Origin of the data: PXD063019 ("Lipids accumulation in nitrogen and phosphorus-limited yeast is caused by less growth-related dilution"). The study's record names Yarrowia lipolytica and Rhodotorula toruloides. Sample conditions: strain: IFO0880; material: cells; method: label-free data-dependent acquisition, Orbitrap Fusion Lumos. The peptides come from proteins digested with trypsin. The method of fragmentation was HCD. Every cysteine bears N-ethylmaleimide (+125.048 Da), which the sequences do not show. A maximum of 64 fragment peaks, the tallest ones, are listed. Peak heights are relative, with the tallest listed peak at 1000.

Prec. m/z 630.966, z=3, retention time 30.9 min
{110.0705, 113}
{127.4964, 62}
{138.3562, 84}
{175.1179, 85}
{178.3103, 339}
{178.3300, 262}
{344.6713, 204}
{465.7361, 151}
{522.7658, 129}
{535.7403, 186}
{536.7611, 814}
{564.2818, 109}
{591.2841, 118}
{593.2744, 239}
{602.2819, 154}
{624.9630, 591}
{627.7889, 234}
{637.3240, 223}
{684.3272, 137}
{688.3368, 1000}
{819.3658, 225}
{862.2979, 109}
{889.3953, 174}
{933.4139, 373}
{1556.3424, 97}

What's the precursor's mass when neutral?
1889.876 Da, obtained as 3 × (m/z − 1.00728).

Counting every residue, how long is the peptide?
17 amino acid residues.

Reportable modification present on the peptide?
No, there is none to report.

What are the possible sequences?
IGTDHIPSHNMPQNSSR (confidence 99%)

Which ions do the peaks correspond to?
y1 175.1179; y5 591.2841; y6 688.3368; y6²⁺ 344.6713; y7 819.3658; y8 933.4139; y9²⁺ 535.7403; y11²⁺ 627.7889; y12²⁺ 684.3272; y16²⁺ 889.3953; b6 637.3240; b10²⁺ 536.7611; b11²⁺ 602.2819; b11-H2O²⁺ 593.2744; precursor-H2O³⁺ 624.9630; immonium H 110.0705

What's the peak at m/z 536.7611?
The peak at m/z 536.7611 is the ion b10²⁺, which here means the first 10 residues (IGTDHIPSHN), charge 2+.

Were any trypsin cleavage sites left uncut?
None present.